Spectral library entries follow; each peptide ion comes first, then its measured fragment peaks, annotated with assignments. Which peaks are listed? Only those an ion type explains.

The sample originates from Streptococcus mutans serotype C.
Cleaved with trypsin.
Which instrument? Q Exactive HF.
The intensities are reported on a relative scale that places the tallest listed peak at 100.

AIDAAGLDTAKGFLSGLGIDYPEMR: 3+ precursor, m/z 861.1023
185.128	29	b2
187.071	7	int. DA
200.137	6	int. AK
229.118	7	int. ID
258.108	24	int. DAA
286.138	5	int. GLD
300.155	47	b3
306.158	24	y2
371.191	17	b4
499.248	7	b6
515.228	6	y4-17
695.314	100	y5
810.342	49	y6
923.420	14	y7
980.447	73	y8
1093.528	14	y9
1150.553	29	y10
1237.581	31	y11
1554.756	30	y14
1682.851	5	y15
Certainty: almost certain

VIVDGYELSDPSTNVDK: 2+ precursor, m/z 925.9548
129.102	5	y1-18
136.075	5	immonium Y
185.165	55	a2
213.159	53	b2
215.102	6	int. VD
221.091	4	int. GY
262.138	11	y2
272.123	13	int. VDG
293.113	3	int. YE
312.228	3	b3
336.118	11	int. DGY
400.182	4	int. PSTN
435.187	5	int. VDGY
465.161	6	int. DGYE
475.251	11	y4
499.248	6	int. PSTNV
576.300	5	y5
614.276	11	int. PSTNVD
742.370	6	y7-18
760.383	100	y7
875.413	11	y8
962.444	31	y9
1075.515	23	y10
1186.538	5	y11-18
1204.552	18	y11
1424.641	4	y13
1425.642	5	y13 iso1
1539.661	14	y14
1638.745	4	y15
Certainty: almost certain

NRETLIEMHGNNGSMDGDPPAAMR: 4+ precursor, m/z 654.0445
240.133	4	int. PAA
247.076	5	int. MD
273.147	17	y5(2+)
288.082	5	int. DGD
321.672	42	y6(2+)
377.195	3	y3
448.235	12	y4
545.284	76	y5
591.289	4	b10(2+)
614.327	14	b5
625.316	4	y6-17
642.337	100	y6
648.318	5	b11(2+)
705.328	5	b12(2+)
727.409	13	b6
733.854	5	b13(2+)
768.353	14	b14-18(2+)
768.854	17	b14-17(2+)
777.356	10	b14(2+)
856.458	21	b7
987.478	15	b8
1124.544	13	b9
Certainty: almost certain

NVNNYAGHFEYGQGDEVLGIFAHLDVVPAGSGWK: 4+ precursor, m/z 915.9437
390.213	7	y3
392.156	6	int. NNY
534.266	11	y5
633.335	12	y12(2+)
684.349	9	y7-18
702.356	100	y7
742.390	8	y14(2+)
801.426	20	y8
827.442	21	y16(2+)
883.981	23	y17(2+)
900.496	13	y9
1015.520	36	y10
1084.065	12	y21(2+)
1089.498	7	b20(2+)
1128.604	32	y11
1146.498	16	b10
1176.609	8	y23(2+)
1265.667	28	y12
1309.559	8	b11
1336.701	16	y13
1465.764	7	y14-18
1483.770	20	y14
1653.874	13	y16
Certainty: almost certain